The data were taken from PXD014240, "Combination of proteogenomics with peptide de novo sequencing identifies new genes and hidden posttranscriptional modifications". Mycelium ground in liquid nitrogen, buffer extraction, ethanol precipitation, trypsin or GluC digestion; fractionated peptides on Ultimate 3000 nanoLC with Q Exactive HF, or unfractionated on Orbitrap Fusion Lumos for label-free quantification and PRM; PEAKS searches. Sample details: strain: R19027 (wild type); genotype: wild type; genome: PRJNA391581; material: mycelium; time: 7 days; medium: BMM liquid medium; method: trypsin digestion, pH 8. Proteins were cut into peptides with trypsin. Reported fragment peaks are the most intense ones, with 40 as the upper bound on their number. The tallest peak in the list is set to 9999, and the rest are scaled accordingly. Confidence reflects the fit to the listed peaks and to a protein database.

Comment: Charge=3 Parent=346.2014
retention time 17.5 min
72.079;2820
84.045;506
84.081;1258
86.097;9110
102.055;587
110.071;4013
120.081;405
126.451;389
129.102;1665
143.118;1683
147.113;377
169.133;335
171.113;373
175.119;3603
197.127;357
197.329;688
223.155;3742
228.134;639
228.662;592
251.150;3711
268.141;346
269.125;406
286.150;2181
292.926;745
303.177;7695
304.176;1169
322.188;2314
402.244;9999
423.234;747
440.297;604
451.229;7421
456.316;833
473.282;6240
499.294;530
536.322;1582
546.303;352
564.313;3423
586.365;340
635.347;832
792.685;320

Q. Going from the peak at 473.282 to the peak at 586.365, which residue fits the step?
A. It works out to 113.083, which fits leucine or isoleucine (L/I) (residue mass 113.084).

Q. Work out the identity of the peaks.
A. 175.119 is y1, 303.177 is y2, 402.244 is y3, 473.282 is y4, 586.365 is y5, 251.150 is b2, 322.188 is b3, 451.229 is b4, 564.313 is b5, 635.347 is b6, 286.150 is y2-NH3, 304.176 is b3-H2O, 546.303 is b5-H2O, 223.155 is a2, 423.234 is a4, 536.322 is a5, 143.118 is int AV-CO, 171.113 is int AV, 228.134 is int VQ, 72.079 is Imm-V, 84.045 is Imm-E-H2O, 86.097 is Imm-L/I, 102.055 is Imm-E, 110.071 is Imm-H

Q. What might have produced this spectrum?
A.
1) HIAELAVQR, firm, 99%

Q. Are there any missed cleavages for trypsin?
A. Missed sites: 0.

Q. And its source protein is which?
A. 3'(2'),5'-bisphosphate nucleotidase (SMACR_05709, A0A8S8ZSU2), residues 20 to 28.

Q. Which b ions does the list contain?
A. b2, b3, b4, b5 and b6.